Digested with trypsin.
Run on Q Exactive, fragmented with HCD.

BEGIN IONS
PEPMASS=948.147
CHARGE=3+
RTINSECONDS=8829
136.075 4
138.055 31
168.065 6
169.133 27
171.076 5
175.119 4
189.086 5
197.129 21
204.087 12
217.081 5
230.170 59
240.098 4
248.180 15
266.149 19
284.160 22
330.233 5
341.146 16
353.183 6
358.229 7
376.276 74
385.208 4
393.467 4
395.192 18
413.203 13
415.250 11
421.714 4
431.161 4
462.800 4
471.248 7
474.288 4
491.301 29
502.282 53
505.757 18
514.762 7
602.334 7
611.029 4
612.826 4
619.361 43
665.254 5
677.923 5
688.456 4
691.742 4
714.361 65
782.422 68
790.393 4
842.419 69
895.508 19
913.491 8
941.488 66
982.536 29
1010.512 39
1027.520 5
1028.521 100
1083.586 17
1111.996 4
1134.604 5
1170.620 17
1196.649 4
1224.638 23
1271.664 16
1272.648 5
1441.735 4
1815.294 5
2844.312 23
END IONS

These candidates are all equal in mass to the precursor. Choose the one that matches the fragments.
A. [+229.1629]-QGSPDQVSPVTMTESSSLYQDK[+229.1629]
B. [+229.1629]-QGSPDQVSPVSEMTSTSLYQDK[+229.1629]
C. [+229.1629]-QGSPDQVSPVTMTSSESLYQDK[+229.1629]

Which one? B, [+229.1629]-QGSPDQVSPVSEMTSTSLYQDK[+229.1629].

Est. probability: 0.99
Peak annotations: 136.08 = imm Y, 169.13 = PV-CO internal, 171.08 = TS-H2O internal, 189.09 = TS internal, 197.13 = PV internal, 217.08 = SE internal, 230.17 = whole tag, 266.15 = VSP-H2O internal, 284.16 = VSP internal, 330.23 = a(1)+, 341.15 = PDQ internal, 358.23 = b(1)+, 376.28 = y(1)+, 413.20 = PVSE internal, 415.25 = b(2)+, 474.29 = a(3)+, 491.30 = y(2)+, 502.28 = b(3)+, 602.33 = y(3)-NH3+, 619.36 = y(3)+, 714.36 = b(5)+, 782.42 = y(4)+, 842.42 = b(6)+, 895.51 = y(5)+, 913.49 = a(7)+, 941.49 = b(7)+, 982.54 = y(6)+, 1010.51 = b(8)-H2O+, 1028.52 = b(8)+, 1083.59 = y(7)+, 1170.62 = y(8)+, 1196.65 = a(10)+, 1224.64 = b(10)+, 1271.66 = y(9)+